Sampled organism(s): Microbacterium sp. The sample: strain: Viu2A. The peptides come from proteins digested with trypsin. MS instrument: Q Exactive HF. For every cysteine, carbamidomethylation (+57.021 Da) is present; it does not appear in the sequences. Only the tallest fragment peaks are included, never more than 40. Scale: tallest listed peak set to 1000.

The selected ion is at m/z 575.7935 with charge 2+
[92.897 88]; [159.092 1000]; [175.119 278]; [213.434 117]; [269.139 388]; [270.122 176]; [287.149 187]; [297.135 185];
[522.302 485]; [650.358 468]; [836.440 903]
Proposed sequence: QWWQTFVR
Posterior probability: 99%
Calculated mass: 1149.5720 Da
Precursor mass error: +0.4 ppm
Explained intensity: 82%
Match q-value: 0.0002
Precursor neutral mass: 1149.572 Da
Fragment ions: 159.092 (imm W) | 836.440 (y6) | 522.302 (y4) | 650.358 (y5) | 175.119 (y1) | 287.149 (a2) | 297.135 (b2-H2O)